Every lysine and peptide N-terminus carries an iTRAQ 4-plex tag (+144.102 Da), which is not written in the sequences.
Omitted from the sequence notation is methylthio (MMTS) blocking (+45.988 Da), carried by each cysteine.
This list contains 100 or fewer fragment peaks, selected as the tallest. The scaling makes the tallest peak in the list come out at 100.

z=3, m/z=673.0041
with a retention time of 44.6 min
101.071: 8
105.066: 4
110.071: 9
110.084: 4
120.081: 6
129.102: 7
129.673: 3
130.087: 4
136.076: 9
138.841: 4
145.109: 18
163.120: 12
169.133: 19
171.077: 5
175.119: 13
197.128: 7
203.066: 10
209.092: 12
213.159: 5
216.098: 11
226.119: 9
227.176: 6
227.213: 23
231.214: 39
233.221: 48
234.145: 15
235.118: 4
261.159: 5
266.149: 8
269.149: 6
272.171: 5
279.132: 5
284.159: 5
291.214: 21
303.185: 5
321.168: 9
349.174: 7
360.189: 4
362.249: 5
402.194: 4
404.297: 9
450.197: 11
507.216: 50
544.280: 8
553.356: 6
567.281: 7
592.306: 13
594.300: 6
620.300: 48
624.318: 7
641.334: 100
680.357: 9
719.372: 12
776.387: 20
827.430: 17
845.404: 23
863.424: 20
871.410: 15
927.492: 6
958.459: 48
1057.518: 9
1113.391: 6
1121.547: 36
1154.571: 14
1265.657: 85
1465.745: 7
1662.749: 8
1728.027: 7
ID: CGVGIVGSPVSTEPGNTPR
Confidence in the match: 99%
Modifications: only the fixed ones | Error: +0.7 ppm | Intensity explained: 49% | Cleavages seen: 13 of 18 | Neutral mass: 2015.990 Da
Annotated peaks: whole tag at 145.109, PV-CO internal at 169.133, y1+ at 175.119, PV internal at 197.128, IV internal at 213.159, NT internal at 216.098, SPV-H2O internal at 266.149, y2+ at 272.171, SPV internal at 284.159, y6++ at 321.168, b3+ at 450.197, b4+ at 507.216, y5+ at 544.280, a5+ at 592.306, b5+ at 620.300, y6-NH3+ at 624.318, y6+ at 641.334, b6+ at 719.372, b7+ at 776.387, b8-H2O+ at 845.404, b8+ at 863.424, y8+ at 871.410, y9+ at 958.459, y10+ at 1057.518, y11+ at 1154.571

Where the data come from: Species listed for the study: Triticum aestivum and Triticum turgidum subsp. durum. Flour extracted with 50% 1-propanol/Tris/DTT (total extractable protein), acetone precipitation, trypsin digestion, iTRAQ 4-plex labelling, high-pH RP fractionation into 12 fractions, nanoLC on PepMap C18 with Q Exactive HF DDA. Sample conditions: material: wholemeal flour (grain); extract: total extractable protein (50% 1-propanol, Tris-HCl, DTT), tryptic peptides; itraq mix: control cultivar (114, 116) and ATI-silenced line (115, 117). Protein digestion was performed with trypsin. The instrument used was Q Exactive HF.